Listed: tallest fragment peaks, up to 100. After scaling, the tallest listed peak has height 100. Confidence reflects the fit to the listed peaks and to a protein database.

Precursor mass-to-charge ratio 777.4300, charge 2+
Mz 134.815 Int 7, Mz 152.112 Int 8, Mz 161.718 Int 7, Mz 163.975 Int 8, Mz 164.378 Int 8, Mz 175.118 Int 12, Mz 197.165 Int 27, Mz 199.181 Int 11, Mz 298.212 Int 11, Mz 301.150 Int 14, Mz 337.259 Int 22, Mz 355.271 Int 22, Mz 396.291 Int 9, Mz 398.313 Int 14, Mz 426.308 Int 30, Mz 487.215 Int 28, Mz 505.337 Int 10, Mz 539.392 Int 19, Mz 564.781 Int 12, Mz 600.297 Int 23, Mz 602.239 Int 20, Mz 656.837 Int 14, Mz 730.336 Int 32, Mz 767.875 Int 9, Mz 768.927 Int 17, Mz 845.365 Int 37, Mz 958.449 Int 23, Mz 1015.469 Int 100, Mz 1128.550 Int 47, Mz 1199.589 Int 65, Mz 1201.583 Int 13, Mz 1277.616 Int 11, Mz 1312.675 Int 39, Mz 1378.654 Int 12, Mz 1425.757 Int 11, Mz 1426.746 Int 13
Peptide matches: {"KLIALGIDKDGEN(-nh3)GK": "likely"}
Neutral mass: 1552.845 Da
Fragment assignments:
m/z 1015.469: y10
m/z 1199.589: y12
m/z 1128.550: y11
m/z 1312.675: y13
m/z 845.365: y8
m/z 730.336: y7
m/z 426.308: b4
m/z 487.215: y5
m/z 958.449: y9
m/z 600.297: y12(2+)
m/z 337.259: b3-18
m/z 355.271: b3
m/z 602.239: y6
m/z 539.392: b5
m/z 656.837: y13(2+)
m/z 301.150: y3
m/z 398.313: a4
m/z 564.781: y11(2+)
m/z 1425.757: y14
m/z 298.212: int(LIA)

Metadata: The sample was prepared from Flavobacterium johnsoniae UW101. Sample details: strain: UW101; extract: SDS-PAGE gel bands, trypsin digest. The protease used was trypsin. The instrument used was Orbitrap Fusion Lumos.